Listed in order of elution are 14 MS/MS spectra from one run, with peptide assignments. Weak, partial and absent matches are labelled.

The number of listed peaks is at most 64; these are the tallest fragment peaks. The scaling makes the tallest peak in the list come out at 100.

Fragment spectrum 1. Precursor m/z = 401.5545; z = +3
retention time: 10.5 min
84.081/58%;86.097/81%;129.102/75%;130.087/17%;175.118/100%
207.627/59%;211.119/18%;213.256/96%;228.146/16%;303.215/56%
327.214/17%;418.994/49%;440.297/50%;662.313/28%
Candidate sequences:
1. ARVITDDEKR, probability 0.99
Modifications: none; Formula: C49H87N17O18; Intensity explained: 67%; Order taken from the database: A1-R2, D6-E8
Marked peaks: 175.118: y1 | 86.097: immonium L/I | 207.627: y3-H2O^2 | 84.081: immonium K-NH3 | 303.215: y2 | 440.297: b4 | 662.313: y5 | 211.119: b2-NH3 | 327.214: b3 | 228.146: b2

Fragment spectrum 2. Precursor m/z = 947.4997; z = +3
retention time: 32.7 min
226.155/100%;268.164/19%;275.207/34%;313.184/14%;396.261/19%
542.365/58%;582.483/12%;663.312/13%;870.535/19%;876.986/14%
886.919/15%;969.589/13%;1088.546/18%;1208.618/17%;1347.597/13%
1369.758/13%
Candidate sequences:
1. [+42.0106]-ASPKPEIAHDGPTQEGDVVAEKPAVKK, probability 0.60
Marked peaks: 226.155: internal-PK | 542.365: y5 | 275.207: y2 | 396.261: internal-KPAV | 268.164: internal-PAV | 870.535: y8 | 1088.546: b10 | 886.919: b17^2 | 876.986: y17^2 | 663.312: internal-PEIAHD | 1369.758: y13

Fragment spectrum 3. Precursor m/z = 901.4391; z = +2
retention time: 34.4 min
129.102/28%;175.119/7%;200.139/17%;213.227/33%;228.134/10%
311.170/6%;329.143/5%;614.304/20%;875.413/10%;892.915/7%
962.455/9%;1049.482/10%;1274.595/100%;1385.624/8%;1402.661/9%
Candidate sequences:
1. AKAEQPQSSGGFPGGMPR, probability 0.90
Modifications: none; Formula: C76H120N24O25S; Intensity explained: 72%; Order taken from the database: A1-K2, A3-E4, P6-Q7, G10-F12, P13-P17
Marked peaks: 1274.595: y13 | 614.304: y6 | 200.139: b2 | 1049.482: y11 | 875.413: y9 | 1402.661: y14 | 962.455: y10 | 1385.624: y14-NH3 | 175.119: y1 | 892.915: parent-NH3^2 | 329.143: internal-AEQ

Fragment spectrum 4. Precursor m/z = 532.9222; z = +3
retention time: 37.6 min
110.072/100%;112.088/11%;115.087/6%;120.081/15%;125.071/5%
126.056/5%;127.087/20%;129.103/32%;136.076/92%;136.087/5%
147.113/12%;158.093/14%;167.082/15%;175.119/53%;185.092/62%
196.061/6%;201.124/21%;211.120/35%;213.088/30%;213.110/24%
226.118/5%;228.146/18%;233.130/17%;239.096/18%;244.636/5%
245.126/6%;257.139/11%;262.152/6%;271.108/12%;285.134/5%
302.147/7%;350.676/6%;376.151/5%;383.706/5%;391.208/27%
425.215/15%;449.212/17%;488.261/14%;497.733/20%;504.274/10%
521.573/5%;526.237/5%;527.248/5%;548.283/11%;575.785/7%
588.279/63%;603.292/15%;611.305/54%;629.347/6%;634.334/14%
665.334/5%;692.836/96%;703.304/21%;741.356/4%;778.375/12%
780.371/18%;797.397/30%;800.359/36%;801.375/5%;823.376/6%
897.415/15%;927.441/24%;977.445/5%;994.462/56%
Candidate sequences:
1. DPYARPPPDYYSR, probability 0.99
Modifications: none; Formula: C73H101N19O22; Intensity explained: 65%; Order taken from the database: none
Marked peaks: 692.836: y11^2 | 136.076: immonium Y | 588.279: y4 | 185.092: a2 | 994.462: y8 | 611.305: y10^2 | 175.119: y1 | 800.359: y6 | 797.397: b7 | 213.088: b2 | 391.208: internal-YAR | 213.110: y3^2 | 703.304: y5 | 497.733: y8^2 | 780.371: b7-NH3 | 228.146: internal-AR | 449.212: y7^2 | 603.292: b5 | 897.415: y7 | 425.215: y3 | 158.093: y1-NH3 | 488.261: internal-PYAR | 112.088: immonium R-NH3 | 302.147: b5^2 | 575.785: y9^2 | 262.152: y2 | 245.126: y2-NH3 | 350.676: b6^2 | 376.151: b3 | 527.248: parent-NH3^3 | 977.445: y8-NH3 | 741.356: y12^2

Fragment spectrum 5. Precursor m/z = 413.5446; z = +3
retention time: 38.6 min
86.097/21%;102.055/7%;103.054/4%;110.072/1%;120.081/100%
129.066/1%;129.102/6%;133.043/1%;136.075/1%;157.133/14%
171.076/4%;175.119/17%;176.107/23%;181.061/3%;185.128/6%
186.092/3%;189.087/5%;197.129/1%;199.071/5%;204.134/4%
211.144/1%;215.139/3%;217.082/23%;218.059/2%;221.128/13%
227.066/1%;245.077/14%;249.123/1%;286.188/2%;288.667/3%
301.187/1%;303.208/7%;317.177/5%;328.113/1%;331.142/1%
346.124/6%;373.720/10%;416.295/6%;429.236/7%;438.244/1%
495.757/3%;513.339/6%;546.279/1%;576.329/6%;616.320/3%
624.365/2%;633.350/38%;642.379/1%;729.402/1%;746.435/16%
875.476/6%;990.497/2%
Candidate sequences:
1. FTDELGC[+57.0215]IKR, probability 0.99
Modifications: carbamidomethylation on C7; Formula: C53H87N15O17S; Intensity explained: 78%; Order taken from the database: I8-K9
Marked peaks: 120.081: immonium F | 633.350: y5 | 217.082: internal-TD | 86.097: immonium L/I | 175.119: y1 | 746.435: y6 | 245.077: internal-DE | 221.128: a2 | 373.720: y6^2 | 429.236: y7-H2O^2 | 102.055: immonium E | 576.329: y4 | 346.124: internal-TDE | 875.476: y7 | 416.295: y3 | 189.087: internal-TD-CO | 317.177: y5^2 | 199.071: internal-TD-H2O | 288.667: y4^2 | 495.757: y8^2 | 616.320: y5-NH3 | 218.059: internal-GC[+57.0215] | 990.497: y8 | 286.188: y2-NH3 | 438.244: y7^2 | 331.142: internal-LGC[+57.0215] | 227.066: internal-DE-H2O | 249.123: b2 | 729.402: y6-NH3 | 328.113: internal-TDE-H2O | 133.043: immonium C(cam) | 546.279: y9^2

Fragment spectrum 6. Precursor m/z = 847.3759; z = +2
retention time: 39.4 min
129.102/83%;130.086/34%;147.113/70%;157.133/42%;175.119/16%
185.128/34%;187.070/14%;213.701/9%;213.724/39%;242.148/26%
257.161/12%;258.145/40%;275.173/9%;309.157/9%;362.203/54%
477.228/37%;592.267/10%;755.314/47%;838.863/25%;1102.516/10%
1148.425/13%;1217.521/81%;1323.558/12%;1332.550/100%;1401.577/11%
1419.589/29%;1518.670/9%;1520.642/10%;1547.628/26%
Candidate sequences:
1. LAGEEWREMDDSQK, probability 0.99
Modifications: none; Formula: C70H108N20O27S; Intensity explained: 88%; Order taken from the database: L1-A2, E5-M9
Marked peaks: 1332.550: b11 | 129.102: y1-H2O | 1217.521: b10 | 147.113: y1 | 362.203: y3 | 755.314: y12^2 | 157.133: a2 | 258.145: y2-NH3 | 477.228: y4 | 185.128: b2 | 130.086: y1-NH3 | 1419.589: b12 | 1547.628: b13 | 242.148: b3 | 838.863: parent-NH3^2 | 187.070: internal-GE | 257.161: y2-H2O | 1323.558: y10 | 1401.577: b12-H2O | 1102.516: b9 | 592.267: y5 | 275.173: y2

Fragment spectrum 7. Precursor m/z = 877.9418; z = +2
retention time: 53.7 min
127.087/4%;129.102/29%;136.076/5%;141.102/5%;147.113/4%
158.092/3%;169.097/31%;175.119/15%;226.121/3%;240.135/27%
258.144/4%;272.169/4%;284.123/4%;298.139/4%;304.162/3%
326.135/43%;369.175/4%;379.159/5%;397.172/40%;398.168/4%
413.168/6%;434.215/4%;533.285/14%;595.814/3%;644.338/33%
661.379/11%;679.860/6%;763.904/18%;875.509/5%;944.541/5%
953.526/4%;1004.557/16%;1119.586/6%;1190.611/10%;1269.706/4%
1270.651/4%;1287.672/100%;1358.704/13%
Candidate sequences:
1. [+42.0106]-GEPAAPADETIKVVC[+57.0215]R, probability 0.99
Modifications: acetylation on the N-terminus and carbamidomethylation on C15; Formula: C74H123N21O26S; Intensity explained: 85%; Order taken from the database: G1-E2, T10-I11, V14-C15
Marked peaks: 1287.672: y11 | 326.135: b3 | 397.172: b4 | 644.338: y11^2 | 169.097: internal-PA | 240.135: internal-PAA | 763.904: y14^2 | 1004.557: y8 | 175.119: y1 | 533.285: y4 | 1358.704: y12 | 661.379: y5 | 1190.611: y10 | 679.860: y12^2 | 1119.586: y9 | 413.168: internal-PADE | 875.509: y7 | 379.159: b4-H2O | 141.102: internal-PA-CO | 434.215: y3 | 1270.651: y11-NH3 | 298.139: a3 | 284.123: internal-PAD | 369.175: a4 | 595.814: y10^2 | 158.092: y1-NH3

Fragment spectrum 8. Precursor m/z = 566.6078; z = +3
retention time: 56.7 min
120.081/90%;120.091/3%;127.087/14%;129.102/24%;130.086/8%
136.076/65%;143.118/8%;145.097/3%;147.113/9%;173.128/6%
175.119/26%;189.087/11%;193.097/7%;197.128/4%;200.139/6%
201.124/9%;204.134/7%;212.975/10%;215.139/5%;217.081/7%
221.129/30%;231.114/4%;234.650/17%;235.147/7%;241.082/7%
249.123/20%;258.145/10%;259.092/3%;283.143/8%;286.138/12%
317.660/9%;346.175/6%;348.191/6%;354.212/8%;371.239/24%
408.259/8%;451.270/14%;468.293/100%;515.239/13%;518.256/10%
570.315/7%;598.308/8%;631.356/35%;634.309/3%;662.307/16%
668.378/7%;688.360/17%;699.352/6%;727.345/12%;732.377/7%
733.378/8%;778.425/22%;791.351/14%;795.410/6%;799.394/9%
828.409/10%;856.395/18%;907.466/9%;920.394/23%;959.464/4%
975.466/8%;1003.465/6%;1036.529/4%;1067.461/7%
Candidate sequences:
1. M[+15.9949]RGPGFEEFYPPVR, probability 0.99
Modifications: oxidation on M1; Formula: C78H112N20O21S; Intensity explained: 59%; Order taken from the database: M1-G5, P12-V13
Marked peaks: 468.293: y4 | 120.081: immonium F | 136.076: immonium Y | 631.356: y5 | 175.119: y1 | 371.239: y3 | 920.394: b8 | 778.425: y6 | 856.395: b8-CH4SO | 234.650: y4^2 | 662.307: b6 | 791.351: b7 | 451.270: y4-NH3 | 515.239: b5 | 907.466: y7 | 598.308: b6-CH4SO | 354.212: y3-NH3 | 241.082: internal-EE-H2O | 1067.461: b9 | 1003.465: b9-CH4SO | 197.128: internal-PV | 634.309: a6 | 259.092: internal-EE

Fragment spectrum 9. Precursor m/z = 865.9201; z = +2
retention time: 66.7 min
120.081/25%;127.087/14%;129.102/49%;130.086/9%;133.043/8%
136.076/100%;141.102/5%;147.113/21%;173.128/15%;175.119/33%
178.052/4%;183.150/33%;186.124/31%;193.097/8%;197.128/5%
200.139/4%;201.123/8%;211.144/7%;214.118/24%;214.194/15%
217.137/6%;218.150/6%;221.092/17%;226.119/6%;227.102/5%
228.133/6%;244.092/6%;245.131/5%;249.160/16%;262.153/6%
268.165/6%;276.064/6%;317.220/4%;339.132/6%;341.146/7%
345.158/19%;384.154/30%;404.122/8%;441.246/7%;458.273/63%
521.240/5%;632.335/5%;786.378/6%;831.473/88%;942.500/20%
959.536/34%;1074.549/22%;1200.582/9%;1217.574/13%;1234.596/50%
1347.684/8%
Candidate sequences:
1. GYYIC[+57.0215]DQPYLPVSR, probability 0.90
Modifications: carbamidomethylation on C5; Formula: C79H115N19O23S; Intensity explained: 64%; Order taken from the database: G1-Y2, P8-L10, P11-V12
Marked peaks: 136.076: immonium Y | 831.473: y7 | 458.273: y4 | 1234.596: y10 | 959.536: y8 | 183.150: internal-LP-CO | 175.119: y1 | 384.154: b3 | 1074.549: y9 | 942.500: y8-NH3 | 221.092: b2 | 1217.574: y10-NH3 | 1347.684: y11 | 133.043: immonium C(cam) | 404.122: internal-C[+57.0215]DQ | 193.097: a2 | 441.246: y4-NH3 | 211.144: internal-LP | 341.146: internal-DQP | 276.064: internal-C[+57.0215]D | 262.153: y2 | 244.092: internal-DQ | 226.119: internal-QP | 197.128: internal-PV

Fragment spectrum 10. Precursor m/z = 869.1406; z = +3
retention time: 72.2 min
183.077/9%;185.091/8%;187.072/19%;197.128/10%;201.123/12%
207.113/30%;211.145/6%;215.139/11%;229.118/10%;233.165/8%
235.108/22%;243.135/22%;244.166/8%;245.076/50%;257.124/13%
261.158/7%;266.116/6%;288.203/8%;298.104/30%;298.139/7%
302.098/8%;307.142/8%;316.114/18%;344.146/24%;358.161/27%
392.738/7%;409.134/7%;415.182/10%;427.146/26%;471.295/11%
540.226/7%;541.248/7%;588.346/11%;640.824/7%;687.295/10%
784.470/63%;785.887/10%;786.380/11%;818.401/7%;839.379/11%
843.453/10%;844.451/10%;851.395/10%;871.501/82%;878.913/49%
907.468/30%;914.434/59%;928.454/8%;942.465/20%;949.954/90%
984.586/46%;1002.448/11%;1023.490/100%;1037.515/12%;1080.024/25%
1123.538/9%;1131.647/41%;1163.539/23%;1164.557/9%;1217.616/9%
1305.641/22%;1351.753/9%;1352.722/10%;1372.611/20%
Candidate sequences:
1. KTAVAPTIQNETGYFISPVSAAALR, probability 0.90
Modifications: none; Formula: C117H189N31O36; Intensity explained: 21%; Order taken from the database: K1-A5, P6-T12, G13-Y14, P18-V19, S20-A23, L24-R25
Marked peaks: 871.501: y9 | 784.470: y8 | 984.586: y10 | 1131.647: y11 | 588.346: y6 | 471.295: b5 | 1351.753: y13 | 288.203: y2 | 392.738: y8^2

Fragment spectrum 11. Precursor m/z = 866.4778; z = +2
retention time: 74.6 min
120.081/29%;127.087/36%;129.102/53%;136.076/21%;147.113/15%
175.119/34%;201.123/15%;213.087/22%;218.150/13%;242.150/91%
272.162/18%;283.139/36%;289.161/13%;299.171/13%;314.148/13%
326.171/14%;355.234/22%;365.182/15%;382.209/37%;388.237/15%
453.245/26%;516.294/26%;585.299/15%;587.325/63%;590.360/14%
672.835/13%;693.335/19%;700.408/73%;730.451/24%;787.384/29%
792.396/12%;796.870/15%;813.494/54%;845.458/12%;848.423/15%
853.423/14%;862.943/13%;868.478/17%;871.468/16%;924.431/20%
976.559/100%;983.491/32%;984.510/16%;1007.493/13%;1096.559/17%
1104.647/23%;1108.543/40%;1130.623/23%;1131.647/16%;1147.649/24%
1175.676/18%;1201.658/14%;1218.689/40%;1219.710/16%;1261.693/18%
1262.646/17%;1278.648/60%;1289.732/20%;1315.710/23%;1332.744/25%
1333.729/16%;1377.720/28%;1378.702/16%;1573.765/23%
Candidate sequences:
1. GALIVGITNTVGSTIC[+57.0215]R, probability 0.99
Modifications: carbamidomethylation on C16; Formula: C73H130N22O24S; Intensity explained: 19%; Order taken from the database: G1-L3, G6-I7, N9-T10, G12-C16
Marked peaks: 242.150: b3 | 1278.648: y12 | 1108.543: y10 | 175.119: y1 | 1377.720: y13 | 355.234: b4 | 693.335: y6 | 1007.493: y9 | 792.396: y7

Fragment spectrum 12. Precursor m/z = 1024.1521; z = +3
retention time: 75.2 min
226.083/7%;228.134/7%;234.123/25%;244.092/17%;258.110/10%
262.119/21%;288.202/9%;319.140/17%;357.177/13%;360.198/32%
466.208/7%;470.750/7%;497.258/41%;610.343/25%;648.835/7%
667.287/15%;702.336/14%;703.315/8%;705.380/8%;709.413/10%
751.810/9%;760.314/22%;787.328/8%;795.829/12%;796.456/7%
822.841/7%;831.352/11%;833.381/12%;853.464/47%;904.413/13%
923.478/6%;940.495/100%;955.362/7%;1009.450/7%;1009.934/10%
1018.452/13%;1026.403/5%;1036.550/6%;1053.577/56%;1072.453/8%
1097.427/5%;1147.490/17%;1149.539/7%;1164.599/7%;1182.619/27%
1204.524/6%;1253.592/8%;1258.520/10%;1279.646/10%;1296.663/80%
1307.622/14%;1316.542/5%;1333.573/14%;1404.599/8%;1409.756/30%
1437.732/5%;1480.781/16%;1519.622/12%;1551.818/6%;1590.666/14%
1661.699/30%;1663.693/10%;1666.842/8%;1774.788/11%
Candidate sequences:
1. NFGFVHMANEGEADAAINELSGSVIHGQR, probability 0.99
Modifications: none; Formula: C131H200N40O44S; Intensity explained: 90%; Order taken from the database: N1-F2, G22-S23, G27-R29
Marked peaks: 940.495: y9 | 1296.663: y12 | 1053.577: y10 | 853.464: y8 | 497.258: y4 | 360.198: y3 | 1661.699: b16 | 1409.756: y13 | 1182.619: y11 | 610.343: y5 | 234.123: a2 | 760.314: b14^2 | 262.119: b2 | 1147.490: b10 | 319.140: b3 | 244.092: internal-NE | 1480.781: y14 | 667.287: b12^2 | 1333.573: b12 | 702.336: b6 | 1590.666: b15 | 904.413: b8 | 1018.452: b9 | 357.177: internal-INE | 1519.622: b14 | 795.829: b15^2 | 833.381: b7 | 1774.788: b17 | 831.352: b16^2 | 258.110: internal-GEA | 1279.646: y12-NH3 | 709.413: y6 | 751.810: b14-NH3^2 | 1404.599: b13 | 1666.842: y16 | 787.328: b15-NH3^2 | 1253.592: y24^2 | 705.380: y13^2 | 228.134: internal-IN | 648.835: y12^2 | 466.208: b4 | 470.750: y9^2 | 822.841: b16-NH3^2 | 226.083: internal-NE-H2O | 1009.450: b19^2 | 1164.599: y11-H2O | 1204.524: b11 | 923.478: y9-NH3 | 1551.818: y15 | 1036.550: y10-NH3 | 1316.542: b12-NH3

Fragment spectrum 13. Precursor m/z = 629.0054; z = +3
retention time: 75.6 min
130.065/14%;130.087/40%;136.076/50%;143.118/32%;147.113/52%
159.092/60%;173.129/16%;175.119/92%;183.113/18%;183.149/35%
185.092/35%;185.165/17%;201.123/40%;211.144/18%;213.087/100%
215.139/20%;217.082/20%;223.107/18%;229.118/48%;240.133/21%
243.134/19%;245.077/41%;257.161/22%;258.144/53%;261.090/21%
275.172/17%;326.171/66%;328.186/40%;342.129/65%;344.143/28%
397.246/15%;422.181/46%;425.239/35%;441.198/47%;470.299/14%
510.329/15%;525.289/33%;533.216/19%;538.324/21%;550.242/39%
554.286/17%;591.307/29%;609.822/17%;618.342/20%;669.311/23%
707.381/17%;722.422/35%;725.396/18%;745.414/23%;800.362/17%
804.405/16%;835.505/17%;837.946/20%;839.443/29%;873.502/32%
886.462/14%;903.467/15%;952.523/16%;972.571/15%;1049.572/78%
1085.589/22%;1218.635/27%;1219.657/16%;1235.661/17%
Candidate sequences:
1. IPDEVIDMVKEEVIQK, probability 0.99
Modifications: none; Formula: C83H141N19O28S; Intensity explained: 39%; Order taken from the database: E4-V5, D7-M8, E11-I14
Marked peaks: 326.171: b3 | 342.129: internal-PDE | 258.144: y2-NH3 | 147.113: y1 | 441.198: internal-PDEV | 130.087: y1-NH3 | 328.186: internal-VID | 183.149: a2 | 873.502: y7 | 591.307: y15^3 | 344.143: internal-DEV | 1218.635: y10 | 669.311: internal-PDEVID | 745.414: y6 | 257.161: y2-H2O | 1085.589: y9-H2O | 837.946: y14^2 | 211.144: b2 | 609.822: y10^2 | 554.286: b5 | 275.172: y2 | 707.381: y12-NH3^2 | 972.571: y8 | 886.462: y15^2 | 470.299: y4-NH3

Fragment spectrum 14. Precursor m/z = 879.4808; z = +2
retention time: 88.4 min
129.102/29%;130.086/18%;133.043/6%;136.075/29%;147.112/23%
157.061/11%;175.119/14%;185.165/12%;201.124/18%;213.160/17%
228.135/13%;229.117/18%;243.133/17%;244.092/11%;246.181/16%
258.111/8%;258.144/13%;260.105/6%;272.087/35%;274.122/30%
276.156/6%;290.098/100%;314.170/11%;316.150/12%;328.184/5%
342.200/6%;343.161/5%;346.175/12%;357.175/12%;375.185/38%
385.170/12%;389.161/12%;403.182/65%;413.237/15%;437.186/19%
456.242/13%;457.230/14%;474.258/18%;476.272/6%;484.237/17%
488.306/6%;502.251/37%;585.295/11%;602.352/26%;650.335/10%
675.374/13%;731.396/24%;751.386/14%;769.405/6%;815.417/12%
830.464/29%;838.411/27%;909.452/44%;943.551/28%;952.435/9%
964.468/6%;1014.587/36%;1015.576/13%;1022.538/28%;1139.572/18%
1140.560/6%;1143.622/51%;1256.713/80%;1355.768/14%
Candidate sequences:
1. SSDLVIEAIVENLEVK, probability 0.99
Modifications: none; Formula: C77H132N18O28; Intensity explained: 70%; Order taken from the database: S1-D3, L13-E14
Marked peaks: 290.098: b3 | 1256.713: y11 | 403.182: b4 | 1143.622: y10 | 375.185: a4 | 502.251: b5 | 1014.587: y9 | 272.087: b3-H2O | 129.102: y1-H2O | 830.464: y7 | 943.551: y8 | 602.352: y5 | 731.396: y6 | 147.112: y1 | 474.258: a5 | 229.117: internal-DL | 201.124: internal-DL-CO | 130.086: y1-NH3 | 484.237: b5-H2O | 243.133: internal-IE | 213.160: internal-LV | 246.181: y2 | 413.237: internal-VIEA | 1355.768: y12 | 456.242: internal-IVEN | 228.135: internal-NL | 385.170: b4-H2O | 185.165: internal-LV-CO | 815.417: b8 | 357.175: internal-ENL | 316.150: internal-SDL | 157.061: b2-H2O | 244.092: internal-EN | 314.170: internal-IEA | 488.306: y4 | 342.200: internal-VIE | 343.161: internal-VEN
Probably mixed in: LC[+57.0215]YVALDFDQEMQIASTSSSLEK [z=3] - 274.122: b2 | 276.156: y2 | 437.186: b3 | 476.272: y4 | 650.335: y6 | 751.386: y7 | 838.411: y8 | 909.452: y9 | 1022.538: y10

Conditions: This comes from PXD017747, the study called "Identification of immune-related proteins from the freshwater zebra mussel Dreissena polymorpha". The biological material was derived from Dreissena polymorpha. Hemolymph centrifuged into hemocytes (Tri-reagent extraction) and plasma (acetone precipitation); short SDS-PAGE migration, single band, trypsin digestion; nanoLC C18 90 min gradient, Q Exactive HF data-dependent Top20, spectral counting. Protease used: trypsin. Instrument = Q Exactive HF.